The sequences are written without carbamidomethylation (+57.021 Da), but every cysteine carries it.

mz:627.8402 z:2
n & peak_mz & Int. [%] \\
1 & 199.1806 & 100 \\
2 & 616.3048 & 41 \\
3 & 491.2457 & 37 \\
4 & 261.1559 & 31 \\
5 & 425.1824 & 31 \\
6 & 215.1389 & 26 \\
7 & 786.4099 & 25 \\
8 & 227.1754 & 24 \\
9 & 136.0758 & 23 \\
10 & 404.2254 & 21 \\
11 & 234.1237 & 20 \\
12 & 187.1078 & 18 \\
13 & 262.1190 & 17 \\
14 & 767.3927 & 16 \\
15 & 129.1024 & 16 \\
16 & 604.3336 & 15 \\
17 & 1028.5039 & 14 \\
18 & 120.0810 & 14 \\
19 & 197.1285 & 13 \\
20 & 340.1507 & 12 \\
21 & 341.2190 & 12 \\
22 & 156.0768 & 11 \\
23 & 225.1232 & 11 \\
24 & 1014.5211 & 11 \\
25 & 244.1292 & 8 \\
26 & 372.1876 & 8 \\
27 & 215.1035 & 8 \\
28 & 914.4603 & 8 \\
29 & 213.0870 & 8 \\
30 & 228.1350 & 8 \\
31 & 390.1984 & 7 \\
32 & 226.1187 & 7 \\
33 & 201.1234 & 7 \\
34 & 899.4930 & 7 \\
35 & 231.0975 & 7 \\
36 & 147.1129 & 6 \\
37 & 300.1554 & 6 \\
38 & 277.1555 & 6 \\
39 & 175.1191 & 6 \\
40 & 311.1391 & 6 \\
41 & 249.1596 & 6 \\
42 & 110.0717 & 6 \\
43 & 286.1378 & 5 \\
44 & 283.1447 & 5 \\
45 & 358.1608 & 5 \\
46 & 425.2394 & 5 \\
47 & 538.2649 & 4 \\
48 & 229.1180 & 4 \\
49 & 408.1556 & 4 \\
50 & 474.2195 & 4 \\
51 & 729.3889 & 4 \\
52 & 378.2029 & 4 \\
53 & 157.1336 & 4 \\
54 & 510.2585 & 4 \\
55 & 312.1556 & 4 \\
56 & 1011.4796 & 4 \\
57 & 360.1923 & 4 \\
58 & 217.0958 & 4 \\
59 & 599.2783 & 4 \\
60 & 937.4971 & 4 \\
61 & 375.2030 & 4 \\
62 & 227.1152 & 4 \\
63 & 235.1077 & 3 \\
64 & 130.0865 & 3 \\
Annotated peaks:
120.0810: immonium F
129.1024: y1-H2O+
130.0865: y1-NH3+
136.0758: immonium Y
147.1129: y1+
197.1285: int IT-H2O
199.1806: a2+
213.0870: int TE-H2O
215.1389: int IT
227.1754: b2+
228.1350: int IN
231.0975: int TE
234.1237: int NF-CO
244.1292: y2-NH3+
249.1596: int YI-CO
261.1559: y2+
262.1190: int NF
277.1555: int YI
283.1447: int FY-CO
311.1391: int FY
341.2190: b3+
360.1923: int YIT-H2O
372.1876: y3-H2O+
375.2030: int INF
378.2029: int YIT
390.1984: y3+
425.1824: int NFY
474.2195: y4-NH3+
491.2457: y4+
538.2649: int INFY
604.3336: y5+
767.3927: y6+
914.4603: y7+
1011.4796: y8-NH3+
1028.5039: y8+
Possible peptides:
  LINFYITENK: 99%
PTMs: none
Calculated monoisotopic mass: 1253.6656 Da
Backbone bonds with an ion: 8 of 9
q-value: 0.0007

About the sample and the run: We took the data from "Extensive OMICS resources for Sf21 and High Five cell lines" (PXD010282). Species listed for the study: Spodoptera frugiperda and Trichoplusia ni. Conditions of this sample: strain: Sf21; material: cells; extract: tryptic peptides, high pH reversed-phase prefractionated; method: MaxQuant Andromeda peak list, HCD FTMS. For digestion, trypsin was used. The software merged each recognised isotope cluster into one peak at charge 1.